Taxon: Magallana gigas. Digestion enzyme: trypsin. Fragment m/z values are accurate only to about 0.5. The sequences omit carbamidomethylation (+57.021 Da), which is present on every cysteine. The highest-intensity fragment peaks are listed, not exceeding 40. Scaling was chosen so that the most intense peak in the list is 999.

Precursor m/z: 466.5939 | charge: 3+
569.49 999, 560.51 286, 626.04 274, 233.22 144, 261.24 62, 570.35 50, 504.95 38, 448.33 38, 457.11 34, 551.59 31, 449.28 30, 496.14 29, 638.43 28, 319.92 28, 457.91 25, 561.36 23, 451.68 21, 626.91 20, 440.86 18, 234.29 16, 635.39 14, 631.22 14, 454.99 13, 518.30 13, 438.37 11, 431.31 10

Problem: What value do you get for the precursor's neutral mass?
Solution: Neutral mass: 1396.760 Da; formula: (m/z − 1.00728) × 3.

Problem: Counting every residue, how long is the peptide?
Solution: Length: 11 residues.

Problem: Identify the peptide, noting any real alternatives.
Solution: FLEQLESYLKK, high

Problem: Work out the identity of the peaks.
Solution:
  638.43 y5
  319.92 y5++
  504.95 y8++
  569.49 y9++
  626.04 y10++
  261.24 b2
  518.30 b4
  560.51 y9-H2O++
  233.22 a2

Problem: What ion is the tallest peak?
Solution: At m/z 569.49: y9++, corresponding to the last 9 residues (EQLESYLKK), charge 2+.

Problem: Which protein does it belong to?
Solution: Translin-associated factor X-interacting protein 1 (CGI_10009467, K1QCB6), residues 105 to 115 (other genes whose proteins hold it: 1).